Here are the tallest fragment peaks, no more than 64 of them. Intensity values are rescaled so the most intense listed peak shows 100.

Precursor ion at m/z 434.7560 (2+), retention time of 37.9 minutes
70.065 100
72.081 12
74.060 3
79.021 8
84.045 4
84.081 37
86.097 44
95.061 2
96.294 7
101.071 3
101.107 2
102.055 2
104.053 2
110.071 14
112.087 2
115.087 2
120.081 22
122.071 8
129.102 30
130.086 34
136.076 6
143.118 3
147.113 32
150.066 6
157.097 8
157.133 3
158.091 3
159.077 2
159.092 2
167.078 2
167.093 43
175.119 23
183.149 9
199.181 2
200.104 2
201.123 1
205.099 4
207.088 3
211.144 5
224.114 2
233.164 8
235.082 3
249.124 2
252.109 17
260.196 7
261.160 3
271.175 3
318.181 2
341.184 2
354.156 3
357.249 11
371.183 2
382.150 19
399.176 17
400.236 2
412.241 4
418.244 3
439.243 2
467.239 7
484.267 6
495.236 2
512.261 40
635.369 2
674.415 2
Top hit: [Carbamidomethyl]-HGFLPLK
Confidence in the match: 0.70
Next best: H[Carbamidomethyl]GFLPLK (confidence 0.15)
Localization is not certain.
Observed mass: 867.497 Da
Marked peaks for the first candidate: 70.065 = immonium P; 84.081 = immonium K-NH3; 86.097 = immonium L/I; 101.107 = immonium K; 110.071 = immonium H; 120.081 = immonium F; 129.102 = y1-H2O; 130.086 = y1-NH3; 147.113 = y1; 167.093 = a1; 183.149 = LP-CO internal; 211.144 = LP internal; 224.114 = a2; 233.164 = FL-CO internal; 252.109 = b2; 260.196 = y2; 261.160 = FL internal; 318.181 = GFL internal; 357.249 = y3; 371.183 = a3; 399.176 = b3; 484.267 = a4; 512.261 = b4; 674.415 = y6

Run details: The sample analysed here came from Escherichia coli. Enzymatic digestion was performed using trypsin. Instrument: Q Exactive (fragmentation by HCD).